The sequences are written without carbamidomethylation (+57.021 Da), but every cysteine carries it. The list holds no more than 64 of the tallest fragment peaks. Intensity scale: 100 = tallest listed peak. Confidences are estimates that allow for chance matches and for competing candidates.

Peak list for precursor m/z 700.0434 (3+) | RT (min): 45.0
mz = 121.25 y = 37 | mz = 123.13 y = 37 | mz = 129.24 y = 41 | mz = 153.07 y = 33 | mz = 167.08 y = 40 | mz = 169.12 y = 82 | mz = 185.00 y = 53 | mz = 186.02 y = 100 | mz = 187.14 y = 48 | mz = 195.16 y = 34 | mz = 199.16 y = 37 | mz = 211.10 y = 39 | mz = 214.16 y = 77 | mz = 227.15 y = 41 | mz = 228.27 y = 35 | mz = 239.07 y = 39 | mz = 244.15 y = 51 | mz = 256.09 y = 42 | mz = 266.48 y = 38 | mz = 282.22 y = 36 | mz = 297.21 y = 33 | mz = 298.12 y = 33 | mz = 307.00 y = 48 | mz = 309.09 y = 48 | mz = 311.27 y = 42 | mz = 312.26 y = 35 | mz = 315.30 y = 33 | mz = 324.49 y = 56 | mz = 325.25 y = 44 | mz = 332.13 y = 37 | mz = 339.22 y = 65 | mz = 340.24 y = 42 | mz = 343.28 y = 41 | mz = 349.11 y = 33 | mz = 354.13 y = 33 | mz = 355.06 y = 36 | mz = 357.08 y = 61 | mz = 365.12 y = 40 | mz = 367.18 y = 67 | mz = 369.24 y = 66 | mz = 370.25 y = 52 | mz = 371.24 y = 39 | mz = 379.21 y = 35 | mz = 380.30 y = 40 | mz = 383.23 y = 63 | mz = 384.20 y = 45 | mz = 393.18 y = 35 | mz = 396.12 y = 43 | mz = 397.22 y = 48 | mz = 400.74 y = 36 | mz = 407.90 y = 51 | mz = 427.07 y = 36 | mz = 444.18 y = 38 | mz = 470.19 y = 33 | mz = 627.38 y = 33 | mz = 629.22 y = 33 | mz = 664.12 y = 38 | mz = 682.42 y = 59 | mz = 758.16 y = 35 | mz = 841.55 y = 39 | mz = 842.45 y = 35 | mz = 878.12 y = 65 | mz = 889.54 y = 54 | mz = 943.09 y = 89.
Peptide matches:
1. NVLQEGQEVIVQISKEER, 0.90
Elemental formula: C89H152N26O32
Precursor mass error: +0.8 ppm
Intensity explained: 9%
Stretches of unproven order: N1-V2, L3-E5, G6-V11, Q12-R18
Labelled peaks: y16++ = 943.09; b2 = 214.16; y7 = 889.54; y13++ = 758.16

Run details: The specimen is from Buchnera aphidicola str. APS (Acyrthosiphon pisum). Tests a procedure to isolate flagellum basal body complexes from the membrane of the aphid endosymbiont Buchnera aphidicola. Samples were taken at five successive purification steps (lysate, pH 10, first spin, third spin, final pellet) and analysed by proteomics to follow the enrichment of flagellum-related proteins. Sample details: strain: APS (symbiont of Acyrthosiphon pisum); material: Buchnera cells isolated from pea aphids; host: Acyrthosiphon pisum line LSR1, 4th instar. The digest was prepared with trypsin. Data were collected on Orbitrap Fusion. MS2 resolution: low (0.5 m/z tolerance).